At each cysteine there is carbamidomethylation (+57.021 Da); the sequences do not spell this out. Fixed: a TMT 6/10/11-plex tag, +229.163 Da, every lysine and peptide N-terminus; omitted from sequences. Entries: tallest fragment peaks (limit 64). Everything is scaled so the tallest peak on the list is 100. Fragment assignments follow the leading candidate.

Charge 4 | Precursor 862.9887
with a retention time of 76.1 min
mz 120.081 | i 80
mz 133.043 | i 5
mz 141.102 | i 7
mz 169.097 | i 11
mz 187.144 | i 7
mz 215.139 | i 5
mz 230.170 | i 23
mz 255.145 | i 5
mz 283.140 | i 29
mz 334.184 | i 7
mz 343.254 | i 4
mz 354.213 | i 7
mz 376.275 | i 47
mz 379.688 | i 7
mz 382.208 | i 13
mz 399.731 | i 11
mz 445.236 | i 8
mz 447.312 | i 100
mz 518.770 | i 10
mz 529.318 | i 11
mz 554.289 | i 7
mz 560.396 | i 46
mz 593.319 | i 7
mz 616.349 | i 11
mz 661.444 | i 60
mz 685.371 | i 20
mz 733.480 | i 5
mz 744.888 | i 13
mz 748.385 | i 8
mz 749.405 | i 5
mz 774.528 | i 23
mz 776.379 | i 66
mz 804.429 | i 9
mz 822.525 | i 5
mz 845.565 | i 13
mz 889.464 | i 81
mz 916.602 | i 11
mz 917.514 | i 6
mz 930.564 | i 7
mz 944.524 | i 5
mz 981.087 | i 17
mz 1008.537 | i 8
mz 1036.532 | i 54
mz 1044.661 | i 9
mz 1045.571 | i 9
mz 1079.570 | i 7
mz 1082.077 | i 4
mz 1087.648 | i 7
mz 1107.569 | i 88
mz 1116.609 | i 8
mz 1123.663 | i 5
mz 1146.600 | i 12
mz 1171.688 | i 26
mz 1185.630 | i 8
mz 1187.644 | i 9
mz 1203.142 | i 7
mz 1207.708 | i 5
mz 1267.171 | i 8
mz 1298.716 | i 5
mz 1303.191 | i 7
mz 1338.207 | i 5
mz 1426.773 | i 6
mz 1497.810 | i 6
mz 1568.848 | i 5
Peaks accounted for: imm. F = 120.081, imm. C(cam) = 133.043, int. AP-28 = 141.102, int. AP = 169.097, int. LT-28 = 187.144, int. LT = 215.139, whole tag = 230.170, int. PAN = 283.140, b1 = 343.254, y1 = 376.275, int. PANV = 382.208, y2 = 447.312, b3 = 529.318, y3 = 560.396, b4 = 616.349, y4 = 661.444, a5 = 748.385, y5 = 774.528, b5 = 776.379, y11^2+ = 822.525, y6 = 845.565, b6 = 889.464, y7 = 916.602, y13^2+ = 930.564, y14^2+ = 981.087, a7 = 1008.537, b7 = 1036.532, y8 = 1044.661, a8 = 1079.570, b16^2+ = 1082.077, y16^2+ = 1087.648, b8 = 1107.569, b17^2+ = 1146.600, y18^2+ = 1171.688, b18^2+ = 1203.142, b19^2+ = 1267.171, b21^2+ = 1338.207
Proposed peptides:
1. LGESCIFAPANVTSEKEIQAALTLAK (prob. 0.99)
Formula: C145[13C]12H261N34[15N]3O46S
Theoretical neutral mass: 3447.9256 Da
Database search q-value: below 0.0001
Protein match: 3-hydroxyacyl-CoA dehydrogenase type-2 (Hsd17b10, O08756)
Protein's organism: Mus musculus
Measured neutral mass: 3447.926 Da

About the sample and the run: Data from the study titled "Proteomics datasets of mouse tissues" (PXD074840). The sample was prepared from Mus musculus. The sample: strain: C57BL/6N; sex: male and female mixed in TMT set. Peptides were generated by digestion with trypsin. Instrument: Orbitrap Exploris 240 (fragmentation by HCD).